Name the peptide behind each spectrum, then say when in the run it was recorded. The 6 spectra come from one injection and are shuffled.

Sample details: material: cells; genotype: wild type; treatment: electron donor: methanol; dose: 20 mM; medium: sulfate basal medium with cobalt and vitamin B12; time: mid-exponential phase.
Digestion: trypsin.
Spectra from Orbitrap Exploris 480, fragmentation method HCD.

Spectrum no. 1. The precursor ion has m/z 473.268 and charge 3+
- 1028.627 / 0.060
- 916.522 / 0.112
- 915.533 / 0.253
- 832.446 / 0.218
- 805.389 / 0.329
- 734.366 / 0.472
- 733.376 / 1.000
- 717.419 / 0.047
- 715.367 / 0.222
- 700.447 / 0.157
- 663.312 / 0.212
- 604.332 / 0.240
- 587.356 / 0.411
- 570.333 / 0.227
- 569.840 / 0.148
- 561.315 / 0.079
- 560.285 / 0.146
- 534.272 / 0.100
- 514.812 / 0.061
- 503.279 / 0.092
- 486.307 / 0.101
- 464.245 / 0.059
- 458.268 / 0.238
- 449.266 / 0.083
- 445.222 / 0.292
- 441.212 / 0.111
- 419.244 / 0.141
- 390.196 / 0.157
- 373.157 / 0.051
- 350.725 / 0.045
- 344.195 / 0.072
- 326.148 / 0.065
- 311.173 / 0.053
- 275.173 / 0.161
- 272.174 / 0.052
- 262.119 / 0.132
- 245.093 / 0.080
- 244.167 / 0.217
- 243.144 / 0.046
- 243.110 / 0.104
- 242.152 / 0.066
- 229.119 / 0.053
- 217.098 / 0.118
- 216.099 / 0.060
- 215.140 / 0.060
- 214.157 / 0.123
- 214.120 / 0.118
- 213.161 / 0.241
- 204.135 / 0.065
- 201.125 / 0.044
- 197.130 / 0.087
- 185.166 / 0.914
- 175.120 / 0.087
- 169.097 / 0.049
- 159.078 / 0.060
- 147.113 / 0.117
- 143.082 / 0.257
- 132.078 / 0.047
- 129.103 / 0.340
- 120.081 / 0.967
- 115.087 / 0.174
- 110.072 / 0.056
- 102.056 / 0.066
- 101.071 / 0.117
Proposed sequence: FNQIGGTLTNKPK 99%
Identified fragments:
- 1028.627 / 0.060 y(10)
- 916.522 / 0.112 ?
- 915.533 / 0.253 y(9)
- 832.446 / 0.218 ?
- 805.389 / 0.329 ?
- 734.366 / 0.472 ?
- 733.376 / 1.000 ?
- 717.419 / 0.047 ?
- 715.367 / 0.222 ?
- 700.447 / 0.157 y(6)
- 663.312 / 0.212 ?
- 604.332 / 0.240 ?
- 587.356 / 0.411 y(5)
- 570.333 / 0.227 y(5)-17
- 569.840 / 0.148 y(11)-18^2
- 561.315 / 0.079 ?
- 560.285 / 0.146 b(5)
- 534.272 / 0.100 ?
- 514.812 / 0.061 y(10)^2
- 503.279 / 0.092 ?
- 486.307 / 0.101 y(4)
- 464.245 / 0.059 ?
- 458.268 / 0.238 y(9)^2
- 449.266 / 0.083 y(9)-18^2
- 445.222 / 0.292 ?
- 441.212 / 0.111 ?
- 419.244 / 0.141 ?
- 390.196 / 0.157 ?
- 373.157 / 0.051 b(3)-17
- 350.725 / 0.045 y(6)^2
- 344.195 / 0.072 int(TNK)
- 326.148 / 0.065 ?
- 311.173 / 0.053 ?
- 275.173 / 0.161 ?
- 272.174 / 0.052 ?
- 262.119 / 0.132 b(2)
- 245.093 / 0.080 b(2)-17
- 244.167 / 0.217 y(2)
- 243.144 / 0.046 ?
- 243.110 / 0.104 ?
- 242.152 / 0.066 ?
- 229.119 / 0.053 ?
- 217.098 / 0.118 ?
- 216.099 / 0.060 int(GGT)
- 215.140 / 0.060 ?
- 214.157 / 0.123 ?
- 214.120 / 0.118 ?
- 213.161 / 0.241 ?
- 204.135 / 0.065 ?
- 201.125 / 0.044 ?
- 197.130 / 0.087 ?
- 185.166 / 0.914 ?
- 175.120 / 0.087 ?
- 169.097 / 0.049 ?
- 159.078 / 0.060 ?
- 147.113 / 0.117 y(1)
- 143.082 / 0.257 ?
- 132.078 / 0.047 ?
- 129.103 / 0.340 y(1)-18
- 120.081 / 0.967 imm(F)
- 115.087 / 0.174 ?
- 110.072 / 0.056 ?
- 102.056 / 0.066 ?
- 101.071 / 0.117 imm(Q)
Probable co-eluting peptide: AAAAEDFPR [z=2] - 143.082 [b(2)], 175.120 [y(1)], 214.120 [b(3)], 272.174 [y(2)], 419.244 [y(3)], 534.272 [y(4)], 663.312 [y(5)], 805.389 [y(7)]
Elution time: 16.1 minutes

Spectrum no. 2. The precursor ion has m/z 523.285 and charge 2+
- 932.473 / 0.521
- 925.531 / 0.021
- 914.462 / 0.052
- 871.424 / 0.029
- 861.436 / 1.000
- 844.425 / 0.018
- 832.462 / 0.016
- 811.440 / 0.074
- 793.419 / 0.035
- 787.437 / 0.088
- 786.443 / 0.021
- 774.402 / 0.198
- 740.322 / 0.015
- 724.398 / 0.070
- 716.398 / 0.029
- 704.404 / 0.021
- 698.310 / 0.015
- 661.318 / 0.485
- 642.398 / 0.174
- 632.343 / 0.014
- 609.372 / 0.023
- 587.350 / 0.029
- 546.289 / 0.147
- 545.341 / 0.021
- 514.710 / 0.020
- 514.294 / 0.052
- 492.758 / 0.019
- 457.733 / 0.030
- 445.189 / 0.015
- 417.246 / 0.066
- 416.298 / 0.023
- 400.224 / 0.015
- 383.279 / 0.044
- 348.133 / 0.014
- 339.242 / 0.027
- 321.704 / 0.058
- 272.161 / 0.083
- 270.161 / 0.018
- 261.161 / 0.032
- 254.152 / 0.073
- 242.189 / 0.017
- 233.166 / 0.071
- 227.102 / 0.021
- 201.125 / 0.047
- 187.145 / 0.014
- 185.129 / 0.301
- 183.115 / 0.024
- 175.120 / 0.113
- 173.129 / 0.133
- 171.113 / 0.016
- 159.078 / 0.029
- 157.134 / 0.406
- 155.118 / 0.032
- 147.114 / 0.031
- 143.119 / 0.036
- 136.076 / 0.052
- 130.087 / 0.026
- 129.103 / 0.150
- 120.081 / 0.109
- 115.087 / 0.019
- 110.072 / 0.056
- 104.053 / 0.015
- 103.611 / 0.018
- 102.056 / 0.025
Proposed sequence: IASIDELER 99%
Identified fragments:
- 932.473 / 0.521 y(8)
- 925.531 / 0.021 ?
- 914.462 / 0.052 y(8)-18
- 871.424 / 0.029 ?
- 861.436 / 1.000 y(7)
- 844.425 / 0.018 ?
- 832.462 / 0.016 ?
- 811.440 / 0.074 ?
- 793.419 / 0.035 ?
- 787.437 / 0.088 ?
- 786.443 / 0.021 ?
- 774.402 / 0.198 y(6)
- 740.322 / 0.015 ?
- 724.398 / 0.070 b(7)-18
- 716.398 / 0.029 ?
- 704.404 / 0.021 ?
- 698.310 / 0.015 ?
- 661.318 / 0.485 y(5)
- 642.398 / 0.174 ?
- 632.343 / 0.014 ?
- 609.372 / 0.023 ?
- 587.350 / 0.029 ?
- 546.289 / 0.147 y(4)
- 545.341 / 0.021 ?
- 514.710 / 0.020 ?
- 514.294 / 0.052 ?
- 492.758 / 0.019 ?
- 457.733 / 0.030 y(8)-18^2
- 445.189 / 0.015 ?
- 417.246 / 0.066 y(3)
- 416.298 / 0.023 ?
- 400.224 / 0.015 y(3)-17
- 383.279 / 0.044 ?
- 348.133 / 0.014 ?
- 339.242 / 0.027 ?
- 321.704 / 0.058 ?
- 272.161 / 0.083 b(3)
- 270.161 / 0.018 ?
- 261.161 / 0.032 ?
- 254.152 / 0.073 b(3)-18
- 242.189 / 0.017 ?
- 233.166 / 0.071 ?
- 227.102 / 0.021 ?
- 201.125 / 0.047 int(SI)
- 187.145 / 0.014 ?
- 185.129 / 0.301 b(2)
- 183.115 / 0.024 int(SI-18)
- 175.120 / 0.113 y(1)
- 173.129 / 0.133 int(SI-28)
- 171.113 / 0.016 ?
- 159.078 / 0.029 int(AS)
- 157.134 / 0.406 a(2)
- 155.118 / 0.032 ?
- 147.114 / 0.031 ?
- 143.119 / 0.036 ?
- 136.076 / 0.052 ?
- 130.087 / 0.026 ?
- 129.103 / 0.150 ?
- 120.081 / 0.109 ?
- 115.087 / 0.019 ?
- 110.072 / 0.056 ?
- 104.053 / 0.015 ?
- 103.611 / 0.018 ?
- 102.056 / 0.025 imm(E)
Elution time: 24.0 minutes

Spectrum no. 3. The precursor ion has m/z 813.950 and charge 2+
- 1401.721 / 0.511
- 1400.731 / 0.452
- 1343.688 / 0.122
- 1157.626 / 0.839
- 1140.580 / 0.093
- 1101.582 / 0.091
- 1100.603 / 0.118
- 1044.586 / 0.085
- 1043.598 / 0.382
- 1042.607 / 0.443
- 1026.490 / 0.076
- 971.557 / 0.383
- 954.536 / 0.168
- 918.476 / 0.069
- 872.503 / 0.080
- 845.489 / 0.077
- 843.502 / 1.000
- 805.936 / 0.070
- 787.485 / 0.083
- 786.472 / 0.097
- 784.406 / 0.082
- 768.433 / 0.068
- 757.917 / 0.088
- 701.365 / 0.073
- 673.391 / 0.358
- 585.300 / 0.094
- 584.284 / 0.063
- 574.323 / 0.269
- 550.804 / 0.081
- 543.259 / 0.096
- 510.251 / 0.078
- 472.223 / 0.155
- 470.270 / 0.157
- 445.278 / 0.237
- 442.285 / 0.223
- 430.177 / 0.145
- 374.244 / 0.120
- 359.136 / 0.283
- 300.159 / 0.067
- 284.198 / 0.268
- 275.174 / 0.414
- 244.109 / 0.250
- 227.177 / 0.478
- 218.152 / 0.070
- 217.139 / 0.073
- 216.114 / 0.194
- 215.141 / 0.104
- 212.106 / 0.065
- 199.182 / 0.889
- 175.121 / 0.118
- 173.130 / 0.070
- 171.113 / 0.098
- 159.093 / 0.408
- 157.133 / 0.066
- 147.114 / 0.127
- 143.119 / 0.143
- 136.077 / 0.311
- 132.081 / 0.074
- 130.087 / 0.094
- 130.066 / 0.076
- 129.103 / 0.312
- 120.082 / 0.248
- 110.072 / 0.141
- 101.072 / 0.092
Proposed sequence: ILGWDAQGLVEAVGAK 99%
Identified fragments:
- 1401.721 / 0.511 ?
- 1400.731 / 0.452 y(14)
- 1343.688 / 0.122 y(13)
- 1157.626 / 0.839 y(12)
- 1140.580 / 0.093 y(12)-17
- 1101.582 / 0.091 ?
- 1100.603 / 0.118 ?
- 1044.586 / 0.085 ?
- 1043.598 / 0.382 ?
- 1042.607 / 0.443 y(11)
- 1026.490 / 0.076 ?
- 971.557 / 0.383 y(10)
- 954.536 / 0.168 y(10)-17
- 918.476 / 0.069 ?
- 872.503 / 0.080 ?
- 845.489 / 0.077 ?
- 843.502 / 1.000 y(9)
- 805.936 / 0.070 ?
- 787.485 / 0.083 ?
- 786.472 / 0.097 y(8)
- 784.406 / 0.082 b(7)
- 768.433 / 0.068 ?
- 757.917 / 0.088 ?
- 701.365 / 0.073 ?
- 673.391 / 0.358 y(7)
- 585.300 / 0.094 b(5)
- 584.284 / 0.063 ?
- 574.323 / 0.269 y(6)
- 550.804 / 0.081 ?
- 543.259 / 0.096 ?
- 510.251 / 0.078 ?
- 472.223 / 0.155 int(LGWD)
- 470.270 / 0.157 b(4)
- 445.278 / 0.237 y(5)
- 442.285 / 0.223 a(4)
- 430.177 / 0.145 int(GWDA)
- 374.244 / 0.120 y(4)
- 359.136 / 0.283 int(GWD)
- 300.159 / 0.067 int(VEA)
- 284.198 / 0.268 b(3)
- 275.174 / 0.414 y(3)
- 244.109 / 0.250 int(GW)
- 227.177 / 0.478 b(2)
- 218.152 / 0.070 y(2)
- 217.139 / 0.073 ?
- 216.114 / 0.194 int(GW-28)
- 215.141 / 0.104 ?
- 212.106 / 0.065 ?
- 199.182 / 0.889 a(2)
- 175.121 / 0.118 ?
- 173.130 / 0.070 ?
- 171.113 / 0.098 int(LG)
- 159.093 / 0.408 imm(W)
- 157.133 / 0.066 ?
- 147.114 / 0.127 y(1)
- 143.119 / 0.143 int(LG-28)
- 136.077 / 0.311 ?
- 132.081 / 0.074 ?
- 130.087 / 0.094 y(1)-17
- 130.066 / 0.076 ?
- 129.103 / 0.312 y(1)-18
- 120.082 / 0.248 ?
- 110.072 / 0.141 ?
- 101.072 / 0.092 imm(Q)
Elution time: 41.6 minutes

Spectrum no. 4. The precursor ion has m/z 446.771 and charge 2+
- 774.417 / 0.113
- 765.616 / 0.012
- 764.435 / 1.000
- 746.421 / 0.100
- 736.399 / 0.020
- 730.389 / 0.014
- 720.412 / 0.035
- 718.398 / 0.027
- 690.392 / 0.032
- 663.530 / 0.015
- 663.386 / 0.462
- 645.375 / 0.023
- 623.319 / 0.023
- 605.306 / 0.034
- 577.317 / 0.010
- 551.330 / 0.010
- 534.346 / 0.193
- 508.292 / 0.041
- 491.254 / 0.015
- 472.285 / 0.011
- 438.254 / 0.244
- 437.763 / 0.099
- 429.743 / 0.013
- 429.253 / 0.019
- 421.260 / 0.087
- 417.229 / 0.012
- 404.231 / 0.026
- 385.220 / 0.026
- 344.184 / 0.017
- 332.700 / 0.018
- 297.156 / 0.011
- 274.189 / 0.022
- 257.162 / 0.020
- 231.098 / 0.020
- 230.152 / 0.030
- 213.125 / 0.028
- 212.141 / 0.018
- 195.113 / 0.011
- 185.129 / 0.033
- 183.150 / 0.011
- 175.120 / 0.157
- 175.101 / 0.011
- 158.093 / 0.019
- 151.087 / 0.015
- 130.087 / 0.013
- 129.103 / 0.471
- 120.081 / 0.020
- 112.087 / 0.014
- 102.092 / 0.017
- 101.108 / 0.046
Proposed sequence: KTELFVR 99%
Identified fragments:
- 774.417 / 0.113 ?
- 765.616 / 0.012 ?
- 764.435 / 1.000 y(6)
- 746.421 / 0.100 y(6)-18
- 736.399 / 0.020 ?
- 730.389 / 0.014 ?
- 720.412 / 0.035 ?
- 718.398 / 0.027 ?
- 690.392 / 0.032 ?
- 663.530 / 0.015 ?
- 663.386 / 0.462 y(5)
- 645.375 / 0.023 y(5)-18
- 623.319 / 0.023 ?
- 605.306 / 0.034 ?
- 577.317 / 0.010 ?
- 551.330 / 0.010 ?
- 534.346 / 0.193 y(4)
- 508.292 / 0.041 ?
- 491.254 / 0.015 int(TELF)
- 472.285 / 0.011 b(4)
- 438.254 / 0.244 prec-17^2
- 437.763 / 0.099 prec-18^2
- 429.743 / 0.013 ?
- 429.253 / 0.019 ?
- 421.260 / 0.087 y(3)
- 417.229 / 0.012 ?
- 404.231 / 0.026 y(3)-17
- 385.220 / 0.026 ?
- 344.184 / 0.017 int(TEL)
- 332.700 / 0.018 ?
- 297.156 / 0.011 ?
- 274.189 / 0.022 y(2)
- 257.162 / 0.020 y(2)-17
- 231.098 / 0.020 int(TE)
- 230.152 / 0.030 b(2)
- 213.125 / 0.028 b(2)-17
- 212.141 / 0.018 b(2)-18
- 195.113 / 0.011 ?
- 185.129 / 0.033 ?
- 183.150 / 0.011 ?
- 175.120 / 0.157 y(1)
- 175.101 / 0.011 ?
- 158.093 / 0.019 y(1)-17
- 151.087 / 0.015 ?
- 130.087 / 0.013 ?
- 129.103 / 0.471 ?
- 120.081 / 0.020 imm(F)
- 112.087 / 0.014 imm(R-17)
- 102.092 / 0.017 ?
- 101.108 / 0.046 a(1)
Probable co-eluting peptide: RIDGYLR [z=2] - 385.220 [b(3)], 508.292 [y(4)], 605.306 [b(5)], 623.319 [y(5)], 718.398 [b(6)], 736.399 [y(6)]
Elution time: 15.9 minutes

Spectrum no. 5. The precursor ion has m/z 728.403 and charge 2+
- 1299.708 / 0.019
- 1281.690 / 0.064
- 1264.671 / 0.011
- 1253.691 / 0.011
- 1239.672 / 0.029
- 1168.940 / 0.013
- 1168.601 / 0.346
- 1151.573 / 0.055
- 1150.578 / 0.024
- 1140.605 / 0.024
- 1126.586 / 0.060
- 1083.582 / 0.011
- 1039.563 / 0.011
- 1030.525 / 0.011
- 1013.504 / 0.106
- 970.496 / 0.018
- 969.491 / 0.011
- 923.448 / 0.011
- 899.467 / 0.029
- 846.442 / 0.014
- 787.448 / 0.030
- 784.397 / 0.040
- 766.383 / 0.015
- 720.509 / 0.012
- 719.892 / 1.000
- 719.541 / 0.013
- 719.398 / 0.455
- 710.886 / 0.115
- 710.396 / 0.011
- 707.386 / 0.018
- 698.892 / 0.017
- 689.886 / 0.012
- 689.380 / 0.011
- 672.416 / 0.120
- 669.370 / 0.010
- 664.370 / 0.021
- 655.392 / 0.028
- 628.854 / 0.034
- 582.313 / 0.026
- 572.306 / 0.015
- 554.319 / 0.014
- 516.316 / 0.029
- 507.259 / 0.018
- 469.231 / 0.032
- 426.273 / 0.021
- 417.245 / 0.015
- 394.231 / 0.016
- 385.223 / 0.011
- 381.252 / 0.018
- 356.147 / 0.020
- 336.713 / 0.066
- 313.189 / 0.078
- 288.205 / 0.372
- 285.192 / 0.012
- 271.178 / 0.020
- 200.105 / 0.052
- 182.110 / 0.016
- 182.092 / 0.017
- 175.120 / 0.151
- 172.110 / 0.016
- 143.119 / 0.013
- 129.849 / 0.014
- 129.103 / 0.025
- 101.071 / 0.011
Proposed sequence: QALINEDRVEIR 99%
Identified fragments:
- 1299.708 / 0.019 ?
- 1281.690 / 0.064 b(11)
- 1264.671 / 0.011 b(11)-17
- 1253.691 / 0.011 a(11)
- 1239.672 / 0.029 y(10)-17
- 1168.940 / 0.013 ?
- 1168.601 / 0.346 b(10)
- 1151.573 / 0.055 b(10)-17
- 1150.578 / 0.024 b(10)-18
- 1140.605 / 0.024 a(10)
- 1126.586 / 0.060 y(9)-17
- 1083.582 / 0.011 ?
- 1039.563 / 0.011 b(9)
- 1030.525 / 0.011 y(8)
- 1013.504 / 0.106 y(8)-17
- 970.496 / 0.018 ?
- 969.491 / 0.011 ?
- 923.448 / 0.011 b(8)-17
- 899.467 / 0.029 y(7)-17
- 846.442 / 0.014 ?
- 787.448 / 0.030 y(6)
- 784.397 / 0.040 b(7)
- 766.383 / 0.015 b(7)-18
- 720.509 / 0.012 ?
- 719.892 / 1.000 prec-17^2
- 719.541 / 0.013 ?
- 719.398 / 0.455 prec-18^2
- 710.886 / 0.115 ?
- 710.396 / 0.011 ?
- 707.386 / 0.018 ?
- 698.892 / 0.017 ?
- 689.886 / 0.012 ?
- 689.380 / 0.011 ?
- 672.416 / 0.120 y(5)
- 669.370 / 0.010 b(6)
- 664.370 / 0.021 y(11)^2
- 655.392 / 0.028 y(5)-17
- 628.854 / 0.034 y(10)^2
- 582.313 / 0.026 ?
- 572.306 / 0.015 y(9)^2
- 554.319 / 0.014 ?
- 516.316 / 0.029 y(4)
- 507.259 / 0.018 y(8)-17^2
- 469.231 / 0.032 ?
- 426.273 / 0.021 b(4)
- 417.245 / 0.015 y(3)
- 394.231 / 0.016 y(6)^2
- 385.223 / 0.011 y(6)-18^2
- 381.252 / 0.018 ?
- 356.147 / 0.020 ?
- 336.713 / 0.066 ?
- 313.189 / 0.078 b(3)
- 288.205 / 0.372 y(2)
- 285.192 / 0.012 a(3)
- 271.178 / 0.020 y(2)-17
- 200.105 / 0.052 b(2)
- 182.110 / 0.016 ?
- 182.092 / 0.017 b(2)-18
- 175.120 / 0.151 y(1)
- 172.110 / 0.016 a(2)
- 143.119 / 0.013 ?
- 129.849 / 0.014 ?
- 129.103 / 0.025 ?
- 101.071 / 0.011 a(1)
Elution time: 21.5 minutes

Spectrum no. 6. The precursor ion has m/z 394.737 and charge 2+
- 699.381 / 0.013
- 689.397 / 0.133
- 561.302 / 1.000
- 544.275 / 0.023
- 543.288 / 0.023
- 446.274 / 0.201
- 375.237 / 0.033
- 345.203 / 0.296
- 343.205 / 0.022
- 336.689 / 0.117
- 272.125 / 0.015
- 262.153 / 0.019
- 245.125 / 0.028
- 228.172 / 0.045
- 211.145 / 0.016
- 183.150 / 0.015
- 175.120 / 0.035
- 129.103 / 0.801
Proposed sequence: VKDALSR 99%
Identified fragments:
- 699.381 / 0.013 ?
- 689.397 / 0.133 y(6)
- 561.302 / 1.000 y(5)
- 544.275 / 0.023 y(5)-17
- 543.288 / 0.023 y(5)-18
- 446.274 / 0.201 y(4)
- 375.237 / 0.033 y(3)
- 345.203 / 0.296 y(6)^2
- 343.205 / 0.022 ?
- 336.689 / 0.117 y(6)-17^2
- 272.125 / 0.015 ?
- 262.153 / 0.019 y(2)
- 245.125 / 0.028 y(2)-17
- 228.172 / 0.045 b(2)
- 211.145 / 0.016 b(2)-17
- 183.150 / 0.015 ?
- 175.120 / 0.035 y(1)
- 129.103 / 0.801 ?
Elution time: 8.3 minutes